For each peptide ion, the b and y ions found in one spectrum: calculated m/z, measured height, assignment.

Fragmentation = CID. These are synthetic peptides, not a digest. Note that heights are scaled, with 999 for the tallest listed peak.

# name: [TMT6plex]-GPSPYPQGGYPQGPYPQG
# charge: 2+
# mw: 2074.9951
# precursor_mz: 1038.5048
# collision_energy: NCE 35
n;mz;intensity;label
1;301.151;40;y3
2;464.214;10;y4
3;471.276;20;b3
4;561.267;30;y5
5;618.288;150;y6
6;731.393;150;b5
7;843.400;839;y8
8;956.504;70;b7
9;1006.463;80;y9
10;1013.525;30;b8
11;1063.484;20;y10
12;1070.547;40;b9
13;1120.506;50;y11
14;1233.610;999;b10
15;1345.617;130;y13
16;1458.721;220;b12
17;1515.743;60;b13
18;1605.733;20;y15
19;1775.859;200;b15

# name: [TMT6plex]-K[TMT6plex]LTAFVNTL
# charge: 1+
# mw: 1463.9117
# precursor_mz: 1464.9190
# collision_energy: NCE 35
n;mz;intensity;label
1;587.428;370;b1
2;700.512;250;b2
3;801.560;280;b3
4;872.597;509;b4
5;1019.665;999;b5
6;1118.734;869;b6
7;1232.777;679;b7
8;1333.824;370;b8

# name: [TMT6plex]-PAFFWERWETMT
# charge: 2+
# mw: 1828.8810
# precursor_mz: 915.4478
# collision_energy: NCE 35
n;mz;intensity;label
1;327.223;20;b1
2;398.260;150;b2
3;476.713;20;y7++
4;545.328;220;b3
5;569.753;90;y8++
6;582.314;280;b7++
7;643.287;100;y9++
8;667.276;50;y5
9;675.353;90;b8++
10;692.397;260;b4
11;716.821;40;y10++
12;739.875;839;b9++
13;752.340;40;y11++
14;790.398;749;b10++
15;823.377;310;y6
16;855.919;999;b11++
17;878.476;260;b5
18;952.419;70;y7
19;1007.519;360;b6
20;1138.499;170;y8
21;1163.620;60;b7
22;1285.567;170;y9
23;1349.699;10;b8
24;1432.635;130;y10
25;1478.742;60;b9
26;1503.673;40;y11
27;1579.790;30;b10

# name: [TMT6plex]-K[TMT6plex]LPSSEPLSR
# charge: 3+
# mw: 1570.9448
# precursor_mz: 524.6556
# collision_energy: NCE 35
n;mz;intensity;label
1;175.119;110;y1
2;188.121;10;y3++
3;262.151;20;y2
4;294.218;400;b1++
5;350.760;490;b2++
6;399.286;20;b3++
7;436.727;70;y8++
8;442.802;140;b4++
9;472.288;669;y4
10;486.318;160;b5++
11;493.269;60;y9++
12;550.839;999;b6++
13;587.428;80;b1
14;599.366;210;b7++
15;601.330;20;y5
16;655.908;500;b8++
17;688.362;70;y6
18;699.424;380;b9++
19;700.512;160;b2
20;775.394;70;y7
21;872.447;460;y8
22;985.531;70;y9
23;1100.672;40;b6

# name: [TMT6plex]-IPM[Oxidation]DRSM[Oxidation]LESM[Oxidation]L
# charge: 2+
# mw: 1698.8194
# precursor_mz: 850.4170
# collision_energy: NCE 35
n;mz;intensity;label
1;343.254;999;b1
2;667.836;666;b9++
3;702.369;666;b4
4;784.870;666;b11++
5;998.465;666;y8
6;1357.580;999;y11

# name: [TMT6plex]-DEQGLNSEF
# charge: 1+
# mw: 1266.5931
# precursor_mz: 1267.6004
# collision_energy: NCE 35
n;mz;intensity;label
1;474.240;130;b2
2;602.298;230;b3
3;659.320;240;b4
4;772.404;400;b5
5;794.368;20;y7
6;886.447;589;b6
7;923.411;30;y8
8;973.479;290;b7
9;1102.521;999;b8

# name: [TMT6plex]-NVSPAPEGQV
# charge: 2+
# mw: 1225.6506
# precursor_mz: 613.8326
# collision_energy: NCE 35
n;mz;intensity;label
1;246.145;10;y2
2;303.166;20;y3
3;432.209;10;y4
4;443.282;140;b2
5;529.262;669;y5
6;530.314;310;b3
7;627.366;10;b4
8;697.352;250;y7
9;698.403;999;b5
10;784.384;150;y8
11;795.456;40;b6
12;924.499;80;b7
13;981.520;40;b8

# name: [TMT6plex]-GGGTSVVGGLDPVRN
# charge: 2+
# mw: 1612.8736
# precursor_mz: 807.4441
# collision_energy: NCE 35
n;mz;intensity;label
1;485.283;569;y4
2;502.282;10;b4
3;589.314;40;b5
4;664.352;10;y14++
5;688.383;70;b6
6;713.394;20;y6
7;741.417;180;b14++
8;770.416;30;y7
9;787.451;100;b7
10;827.437;50;y8
11;844.473;20;b8
12;901.494;30;b9
13;926.505;20;y9
14;1014.578;50;b10
15;1025.574;10;y10
16;1112.606;30;y11
17;1129.605;999;b11

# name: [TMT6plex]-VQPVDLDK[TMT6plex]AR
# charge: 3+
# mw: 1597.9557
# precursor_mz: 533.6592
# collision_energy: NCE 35
n;mz;intensity;label
1;175.119;20;y1
2;302.211;290;y3++
3;329.239;40;b1
4;359.724;20;y4++
5;416.266;999;y5++
6;457.297;90;b2
7;473.780;20;y6++
8;571.840;60;y8++
9;603.414;10;y3
10;635.869;30;y9++
11;653.418;20;b4
12;677.411;70;b8++
13;712.929;50;b9++
14;768.445;350;b5
15;996.556;50;b7
16;1142.673;10;y8

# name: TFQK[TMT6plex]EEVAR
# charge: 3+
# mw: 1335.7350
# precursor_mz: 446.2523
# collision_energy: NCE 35
n;mz;intensity;label
1;175.119;20;y1
2;246.156;50;y2
3;249.123;200;b2
4;345.224;160;y3
5;367.724;210;b4++
6;377.182;50;b3
7;432.245;130;b5++
8;474.267;160;y4
9;480.787;340;y6++
10;496.766;140;b6++
11;544.817;999;y7++
12;581.819;10;b8++
13;603.310;210;y5
14;618.351;30;y8++